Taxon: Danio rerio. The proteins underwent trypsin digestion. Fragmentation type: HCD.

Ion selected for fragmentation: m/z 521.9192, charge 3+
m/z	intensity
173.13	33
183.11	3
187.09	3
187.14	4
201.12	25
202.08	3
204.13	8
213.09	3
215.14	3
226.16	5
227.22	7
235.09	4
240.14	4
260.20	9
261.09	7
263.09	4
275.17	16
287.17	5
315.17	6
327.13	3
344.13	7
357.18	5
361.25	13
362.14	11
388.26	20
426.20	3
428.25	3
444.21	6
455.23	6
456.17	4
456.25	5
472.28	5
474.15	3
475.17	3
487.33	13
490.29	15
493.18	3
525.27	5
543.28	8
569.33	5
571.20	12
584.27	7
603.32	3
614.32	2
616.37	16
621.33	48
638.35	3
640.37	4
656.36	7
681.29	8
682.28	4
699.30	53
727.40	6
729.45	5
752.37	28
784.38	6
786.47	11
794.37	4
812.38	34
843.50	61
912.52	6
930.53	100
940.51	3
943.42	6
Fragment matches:
260.20  y2
361.25  y3
490.29  y4
621.33  y5
752.37  y6
226.16  b2
455.23  b4
584.27  b5
699.30  b6
812.38  b7
943.42  b8
472.28  y4-H2O
603.32  y5-H2O
681.29  b6-H2O
794.37  b7-H2O
784.38  a7
327.13  internal PND
344.13  internal MET-H2O
362.14  internal MET
456.17  internal PNDE
474.15  internal NDED
493.18  internal MMET
571.20  internal PNDED
Proposed peptides:
1. KPNDEDLMMETLK: 99%
Modified residues: none
Molecular formula: C65H110N16O24S2
Mass error: +2.4 ppm
Share of listed intensity explained: 40%
Cleavages seen: 9 of 12
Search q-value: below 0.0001
Species: Danio rerio
Neutral mass: 1562.736 Da
Residues whose order the peaks leave open: K1-P2, N3-D4, L12-K13
Looks chimeric with: ISGGLEVLAGK/2 at m/z 522.31, with b2 201.12, y2 204.13, y3 275.17, b4 315.17, y4 388.26, b5 428.25, y5 487.33, y6 616.37, b7 656.36, y7 729.45, y8 786.47, y9 843.50, y10 930.53